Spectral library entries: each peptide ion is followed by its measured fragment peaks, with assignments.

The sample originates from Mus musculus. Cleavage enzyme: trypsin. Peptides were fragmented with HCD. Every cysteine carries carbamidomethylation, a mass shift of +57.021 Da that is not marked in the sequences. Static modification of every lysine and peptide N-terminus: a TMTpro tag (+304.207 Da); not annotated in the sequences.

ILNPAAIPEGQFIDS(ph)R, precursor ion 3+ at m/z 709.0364
113.588 [1.9] 141.102 [2.4] [int(PA-28)] 150.887 [2.3] 161.437 [2.6] 161.579 [2.5]
162.290 [2.6] 169.097 [4.8] [int(PA)] 181.592 [39.0] 181.599 [70.7] 183.788 [2.8]
199.107 [3.3] 228.134 [4.3] [int(LN)] 229.118 [3.0] [int(ID)] 240.134 [4.9] [int(PAA)] 244.140 [7.5] [y2-98]
256.631 [2.7] 280.189 [2.8] 282.766 [2.9] 284.123 [4.4] [int(PEG)] 301.148 [3.0]
305.214 [3.7] [cleaved tag] 323.215 [7.3] 350.692 [2.8] 352.021 [3.3] 371.364 [3.2]
371.742 [21.0] 390.302 [5.8] [a1] 398.747 [4.1] 407.261 [5.8] 418.297 [22.6] [b1]
515.749 [11.4] [y9-98^2] 531.253 [3.1] 531.381 [13.3] [b2] 591.308 [4.0] 617.428 [4.5] [a3]
619.318 [7.1] [y5-98] 644.420 [4.8] 645.424 [100.0] [b3] 661.333 [3.0] 785.515 [4.3] [a5]
804.397 [21.0] [y7-98] 813.513 [11.5] [b5] 825.155 [4.1] 856.558 [3.7] [a6] 884.549 [20.9] [b6]
933.439 [7.7] [y8-98] 1013.471 [5.3] 1030.491 [58.5] [y9-98] 1048.499 [4.9] 1128.464 [6.3] [y9]
1214.613 [5.6] [y11-98] 1218.447 [3.3] 1646.491 [3.5] 1679.755 [3.3]
Confidence in the match: near certain